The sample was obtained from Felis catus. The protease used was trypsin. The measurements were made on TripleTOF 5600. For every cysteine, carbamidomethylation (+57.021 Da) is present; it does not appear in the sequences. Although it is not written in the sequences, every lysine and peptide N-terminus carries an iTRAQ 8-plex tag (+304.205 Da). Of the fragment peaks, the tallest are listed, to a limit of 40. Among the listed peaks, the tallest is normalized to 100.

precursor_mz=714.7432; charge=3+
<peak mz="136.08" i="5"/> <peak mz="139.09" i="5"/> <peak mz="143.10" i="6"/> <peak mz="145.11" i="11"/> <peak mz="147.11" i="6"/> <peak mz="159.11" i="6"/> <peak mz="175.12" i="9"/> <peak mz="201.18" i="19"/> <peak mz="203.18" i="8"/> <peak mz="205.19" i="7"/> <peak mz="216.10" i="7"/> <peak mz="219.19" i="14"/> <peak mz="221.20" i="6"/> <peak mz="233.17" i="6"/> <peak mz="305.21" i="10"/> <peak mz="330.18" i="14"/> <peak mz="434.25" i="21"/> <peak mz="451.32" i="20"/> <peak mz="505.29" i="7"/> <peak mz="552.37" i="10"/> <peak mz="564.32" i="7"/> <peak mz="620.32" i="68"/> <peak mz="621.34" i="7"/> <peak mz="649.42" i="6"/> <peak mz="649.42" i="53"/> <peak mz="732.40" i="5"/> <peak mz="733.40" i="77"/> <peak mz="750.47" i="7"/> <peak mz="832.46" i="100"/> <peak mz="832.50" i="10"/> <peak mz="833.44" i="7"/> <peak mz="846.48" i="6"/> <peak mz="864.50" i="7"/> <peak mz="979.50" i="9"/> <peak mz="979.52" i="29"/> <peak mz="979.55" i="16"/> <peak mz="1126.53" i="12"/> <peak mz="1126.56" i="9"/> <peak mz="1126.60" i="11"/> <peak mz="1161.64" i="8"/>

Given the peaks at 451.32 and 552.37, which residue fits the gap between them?
The step is 101.05; threonine (T) has residue mass 101.05 and matches it.

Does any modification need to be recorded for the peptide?
No, nothing to report.

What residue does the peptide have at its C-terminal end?
Lysine, symbol K.

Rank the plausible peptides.
EADLVFISVNTPTK - confident

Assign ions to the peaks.
216.10 -> NT internal; 305.21 -> cleaved tag; 434.25 -> b1; 451.32 -> y1; 505.29 -> b2; 552.37 -> y2; 620.32 -> b3; 649.42 -> y3; 733.40 -> b4; 750.47 -> y4; 832.46 -> b5; 846.48 -> y13-NH3++; 864.50 -> y5; 979.55 -> b6; 1161.64 -> b8-H2O

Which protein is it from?
UDP-glucose 6-dehydrogenase (UGDH, A0ABI7YGM7), residues 81 to 94.

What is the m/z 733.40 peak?
Identity of m/z 733.40: b4 - the first 4 residues (EADL), charge 1+.

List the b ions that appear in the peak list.
b1, b2, b3, b4, b5 and b6.

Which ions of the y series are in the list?
y1, y2, y3, y4 and y5.